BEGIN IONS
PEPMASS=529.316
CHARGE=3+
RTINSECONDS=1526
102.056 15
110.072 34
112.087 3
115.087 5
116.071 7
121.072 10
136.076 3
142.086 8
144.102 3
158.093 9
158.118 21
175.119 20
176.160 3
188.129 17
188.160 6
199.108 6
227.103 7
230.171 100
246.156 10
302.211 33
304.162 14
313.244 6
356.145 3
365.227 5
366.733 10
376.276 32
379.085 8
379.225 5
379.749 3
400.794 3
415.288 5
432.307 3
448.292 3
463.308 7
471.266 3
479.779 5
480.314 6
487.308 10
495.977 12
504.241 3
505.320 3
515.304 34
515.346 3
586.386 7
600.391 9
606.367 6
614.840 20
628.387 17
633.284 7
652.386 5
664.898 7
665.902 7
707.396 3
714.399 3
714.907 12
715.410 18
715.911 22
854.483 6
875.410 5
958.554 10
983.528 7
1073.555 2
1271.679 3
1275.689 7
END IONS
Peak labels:
376.28,y1+ +K(tmt)
302.21,y3++ +AR
366.73,y4++ +E
958.55,y6+ +PE
479.78,y6++
515.30,b2+ +(tmt)-GK(succ)
628.39,b3+ +L
854.48,b5+ +PE
983.53,b6+ +E
515.35,y2-NH3+
586.39,y3-NH3+
471.27,y6-NH3++
487.31,a2+
600.39,a3+
356.15,int PEE
102.06,imm. E
112.09,imm. R-NH3
230.17,whole tag
Candidate peptides:
#1 (tmt)-GK(succ)LPEEARK(tmt), 90%
PTMs: a TMT 6/10/11-plex tag on the N-terminus, succinylation on K2 and a TMT 6/10/11-plex tag on K9; Elemental formula: C64[13C]8H122N16[15N]2O21; Precursor neutral mass: 1584.926 Da

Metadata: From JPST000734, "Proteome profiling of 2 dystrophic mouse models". The material is from Mus musculus. Sample conditions: strain: C57BL/6 background; material: tibialis anterior muscle; health: mixed: healthy and Duchenne muscular dystrophy models; time: 16 weeks of age; multiplexed genotypes: wild type, mdx, mdx52 (3 mice each); fraction: IEF fraction 69. enzyme=trypsin. These are HCD spectra acquired on Q Exactive.